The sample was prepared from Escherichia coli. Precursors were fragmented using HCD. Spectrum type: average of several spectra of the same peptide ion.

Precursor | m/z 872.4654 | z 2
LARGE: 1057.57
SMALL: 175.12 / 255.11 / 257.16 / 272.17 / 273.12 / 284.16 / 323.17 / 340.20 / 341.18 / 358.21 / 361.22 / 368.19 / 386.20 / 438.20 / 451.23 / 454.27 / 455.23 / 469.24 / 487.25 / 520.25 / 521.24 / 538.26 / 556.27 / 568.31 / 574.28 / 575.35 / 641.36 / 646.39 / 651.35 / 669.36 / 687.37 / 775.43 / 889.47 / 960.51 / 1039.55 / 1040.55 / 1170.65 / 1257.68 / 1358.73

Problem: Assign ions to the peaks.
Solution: y1 +R 175.12, y3 +SV 361.22, y5 +TL 575.35, y6 +A 646.39, y7 +E 775.43, y8 +N 889.47, y9 +A 960.51, y10 +P 1057.57, y11 +L 1170.65, y12 +S 1257.68, y13 +T 1358.73, b4 273.12, b5 +L 386.20, b6 +T 487.25, b7 +S 574.28, b8 +L 687.37, y2-NH3 257.16, y10-H2O 1039.55, y10-NH3 1040.55, b4-H2O 255.11, b5-H2O 368.19, b6-H2O 469.24, b7-H2O 556.27, b8-H2O 669.36, a5 358.21

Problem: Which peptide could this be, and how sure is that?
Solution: TGGGLTSLPANEATLSVR
Confidence: very strong, 99%
Lower-ranked matches: none

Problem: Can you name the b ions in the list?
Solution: b4, b5, b6, b7 and b8.